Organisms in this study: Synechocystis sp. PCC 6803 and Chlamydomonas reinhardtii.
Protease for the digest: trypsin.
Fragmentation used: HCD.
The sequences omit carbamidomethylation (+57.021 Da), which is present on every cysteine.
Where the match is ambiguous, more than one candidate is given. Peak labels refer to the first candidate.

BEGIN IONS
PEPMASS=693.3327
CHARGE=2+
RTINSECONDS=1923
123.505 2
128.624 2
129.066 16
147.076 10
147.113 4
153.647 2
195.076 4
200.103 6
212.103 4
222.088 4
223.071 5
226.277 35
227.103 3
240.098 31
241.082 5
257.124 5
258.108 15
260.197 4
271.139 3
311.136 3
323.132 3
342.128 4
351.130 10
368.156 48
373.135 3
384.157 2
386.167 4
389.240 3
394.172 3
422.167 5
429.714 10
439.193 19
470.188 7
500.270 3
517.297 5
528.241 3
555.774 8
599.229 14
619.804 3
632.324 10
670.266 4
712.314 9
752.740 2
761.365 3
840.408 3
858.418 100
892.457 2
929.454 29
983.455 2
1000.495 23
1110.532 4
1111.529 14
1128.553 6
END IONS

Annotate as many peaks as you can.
{"147.113": "y1", "260.197": "y2", "389.240": "y3", "517.297": "y4", "632.324": "y5", "761.365": "y6", "858.418": "y7", "429.714": "y7²⁺", "929.454": "y8", "1000.495": "y9", "1128.553": "y10", "258.108": "b2", "386.167": "b3", "528.241": "b5", "500.270": "y4-NH3", "840.408": "y7-H2O", "1110.532": "y10-H2O", "1111.529": "y10-NH3", "555.774": "y10-H2O²⁺", "619.804": "y11-H2O²⁺", "240.098": "b2-H2O", "241.082": "b2-NH3", "368.156": "b3-H2O", "439.193": "b4-H2O", "200.103": "QA internal", "227.103": "PE internal", "257.124": "QQ internal", "271.139": "QAA internal", "342.128": "PED internal", "373.135": "EDQ internal", "470.188": "PEDQ internal", "599.229": "PEDQE internal", "712.314": "PEDQEL internal"}

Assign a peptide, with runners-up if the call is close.
EQQAAPEDQELK
Confidence in the match: confident
Also possible: -

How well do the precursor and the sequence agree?
The error is +2.7 ppm relative to the theoretical m/z of 693.3308.

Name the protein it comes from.
Large ribosomal subunit protein bL28c (CHLRE_06g265800v5, A8HWS8, Chlamydomonas reinhardtii), residues 179 to 190.

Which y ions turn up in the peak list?
y1, y2, y3, y4, y5, y6, y7, y8, y9 and y10.